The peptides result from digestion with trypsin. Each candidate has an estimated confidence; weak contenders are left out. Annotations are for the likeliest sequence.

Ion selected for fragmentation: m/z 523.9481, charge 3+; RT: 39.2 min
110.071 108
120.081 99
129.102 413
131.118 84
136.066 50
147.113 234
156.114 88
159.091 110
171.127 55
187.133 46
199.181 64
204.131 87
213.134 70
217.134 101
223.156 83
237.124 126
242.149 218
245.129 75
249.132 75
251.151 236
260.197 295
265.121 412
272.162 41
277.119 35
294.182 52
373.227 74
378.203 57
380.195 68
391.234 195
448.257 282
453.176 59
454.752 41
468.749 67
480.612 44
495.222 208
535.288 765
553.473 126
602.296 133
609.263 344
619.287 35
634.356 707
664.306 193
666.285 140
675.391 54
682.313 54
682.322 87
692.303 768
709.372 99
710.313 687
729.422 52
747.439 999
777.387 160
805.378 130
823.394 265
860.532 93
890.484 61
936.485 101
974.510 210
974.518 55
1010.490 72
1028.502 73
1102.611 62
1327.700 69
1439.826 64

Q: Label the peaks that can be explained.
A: 147.113 (y1 +K); 294.182 (y2 +F); 391.234 (y3 +P); 448.257 (y4 +G); 535.288 (y5 +S); 634.356 (y6 +V); 747.439 (y7 +L); 860.532 (y8 +L); 251.151 (b2 +HL); 380.195 (b3 +E); 495.222 (b4 +D); 609.263 (b5 +N); 710.313 (b6 +T); 823.394 (b7 +L); 936.485 (b8 +L); 468.749 (b8^2+); 129.102 (y1-H2O); 373.227 (y3-H2O); 729.422 (y7-H2O); 692.303 (b6-H2O); 805.378 (b7-H2O); 223.156 (a2); 682.313 (a6); 217.134 (internal PF-CO); 245.129 (internal PF); 110.071 (imm. H); 120.081 (imm. F)

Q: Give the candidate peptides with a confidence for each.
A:
  HLEDNTLLVSGPFK - very strong

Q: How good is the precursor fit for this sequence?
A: The mass error is +1.7 ppm, as the calculated m/z is 523.9472.

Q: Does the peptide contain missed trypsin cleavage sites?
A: It has none.